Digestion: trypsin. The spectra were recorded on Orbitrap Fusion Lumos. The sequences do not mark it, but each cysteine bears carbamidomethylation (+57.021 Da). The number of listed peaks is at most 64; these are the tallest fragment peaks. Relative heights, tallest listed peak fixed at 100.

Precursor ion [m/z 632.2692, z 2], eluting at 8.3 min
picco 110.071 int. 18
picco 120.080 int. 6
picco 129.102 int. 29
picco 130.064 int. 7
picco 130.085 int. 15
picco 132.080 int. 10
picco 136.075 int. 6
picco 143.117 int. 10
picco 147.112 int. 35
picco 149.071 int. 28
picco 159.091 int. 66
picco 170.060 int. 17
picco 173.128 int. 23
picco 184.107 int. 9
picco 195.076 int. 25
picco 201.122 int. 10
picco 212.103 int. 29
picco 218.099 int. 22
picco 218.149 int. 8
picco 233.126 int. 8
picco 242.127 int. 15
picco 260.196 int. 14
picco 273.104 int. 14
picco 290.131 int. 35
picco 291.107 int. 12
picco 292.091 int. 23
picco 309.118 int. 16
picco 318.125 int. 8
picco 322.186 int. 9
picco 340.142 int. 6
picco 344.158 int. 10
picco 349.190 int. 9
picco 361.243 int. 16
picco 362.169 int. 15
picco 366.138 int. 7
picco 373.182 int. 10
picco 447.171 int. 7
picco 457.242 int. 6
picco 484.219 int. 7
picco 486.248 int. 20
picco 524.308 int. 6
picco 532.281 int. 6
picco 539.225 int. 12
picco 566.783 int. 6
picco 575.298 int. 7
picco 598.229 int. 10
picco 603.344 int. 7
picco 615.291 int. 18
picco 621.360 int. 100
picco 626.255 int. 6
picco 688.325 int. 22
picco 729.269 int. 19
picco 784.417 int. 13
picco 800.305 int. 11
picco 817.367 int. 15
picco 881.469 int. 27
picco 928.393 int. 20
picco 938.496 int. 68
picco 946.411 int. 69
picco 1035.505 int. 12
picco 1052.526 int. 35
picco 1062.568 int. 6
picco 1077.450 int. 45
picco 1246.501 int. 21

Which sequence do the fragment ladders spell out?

The precursor, m/z 632.2692 with charge state 2+, has neutral mass 1262.524 Da.

For the y series, read from the C-terminus and start from water plus a proton (19.018):
y1 147.112: +128.094 = K
y2 218.149: +71.037 = A
y3 349.190: +131.041 = M
y4 486.248: +137.058 = H
y6 688.325: +202.077 = tentatively A + M, or D + S, or T + T, order unknown
y7 817.367: +129.042 = E
y8 946.411: +129.044 = E
y9 1077.450: +131.039 = M
Between the last y ion and the whole peptide (MH+): 186.08 = W

We read the b series from the N-terminus, starting from a proton (1.007):
b2 318.125: +317.118 = tentatively M + W, order unknown
b3 447.171: +129.046 = E

What the steps support is WMEE(202.077 Da)HMAK; they leave the rest open.

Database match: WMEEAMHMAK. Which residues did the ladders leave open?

- AM: calculated 202.078, observed 202.077
Calculated mass 1262.525 Da; observed 1262.524 Da.

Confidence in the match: 0.99
Annotated peaks:
* 110.071 = imm H
* 129.102 = y1-H2O
* 130.085 = y1-NH3
* 147.112 = y1
* 159.091 = imm W
* 201.122 = y2-NH3
* 218.149 = y2
* 290.131 = a2
* 318.125 = b2
* 340.142 = internal-AMH
* 349.190 = y3
* 447.171 = b3
* 486.248 = y4
* 539.225 = y9(2+)
* 688.325 = y6
* 817.367 = y7
* 928.393 = y8-H2O
* 946.411 = y8
* 1077.450 = y9